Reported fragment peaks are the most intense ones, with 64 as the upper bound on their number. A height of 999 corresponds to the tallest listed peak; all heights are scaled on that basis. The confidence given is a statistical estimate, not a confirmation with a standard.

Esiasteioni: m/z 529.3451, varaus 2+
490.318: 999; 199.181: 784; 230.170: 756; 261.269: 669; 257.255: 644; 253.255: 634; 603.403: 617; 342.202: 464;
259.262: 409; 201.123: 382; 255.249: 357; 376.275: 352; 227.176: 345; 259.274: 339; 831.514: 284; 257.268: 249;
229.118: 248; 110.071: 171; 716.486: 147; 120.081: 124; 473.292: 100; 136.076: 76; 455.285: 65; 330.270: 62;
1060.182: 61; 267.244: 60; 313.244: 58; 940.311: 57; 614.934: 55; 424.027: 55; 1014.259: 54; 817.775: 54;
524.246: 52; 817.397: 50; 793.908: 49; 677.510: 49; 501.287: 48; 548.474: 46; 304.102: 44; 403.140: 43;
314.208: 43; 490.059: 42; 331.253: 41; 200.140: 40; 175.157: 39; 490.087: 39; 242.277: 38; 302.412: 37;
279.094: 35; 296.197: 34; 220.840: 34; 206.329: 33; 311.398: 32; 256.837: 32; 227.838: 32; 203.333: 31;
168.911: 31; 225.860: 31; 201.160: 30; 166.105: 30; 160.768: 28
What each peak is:
y1	376.28
y2	490.32
y3	603.40
y4	716.49
y5	831.51
b2	227.18
b3	342.20
b4	455.29
y2-NH3	473.29
a2	199.18
a3	314.21
whole tag	230.17
Top candidate: ILDLLNK(+229.16) (very low) or IIDIINK(+229.16) (very low) or LLDLINK(+229.16) (very low) or ILDILNK(+229.16) (very low)
The sequence fits with Ile and with Leu.

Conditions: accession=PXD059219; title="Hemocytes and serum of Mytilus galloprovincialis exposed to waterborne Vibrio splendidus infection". The sample analysed here came from Mytilus galloprovincialis. Hemolymph pools centrifuged into hemocytes and serum; urea/thiourea/CHAPS lysis, acetone precipitation, TCEP/IAA, trypsin digestion; TMT-10plex labelling (5 control, 5 infected), high-pH reversed-phase fractionation into 8 fractions; nanoLC-MS/MS on LTQ-Orbitrap Elite. Sample details: run type: fraction series; material: hemocytes; tmt mix: 5 control and 5 Vibrio splendidus infected pools; fraction: high pH fraction 6. The digest was prepared with trypsin. The spectra were recorded on LTQ Orbitrap Elite.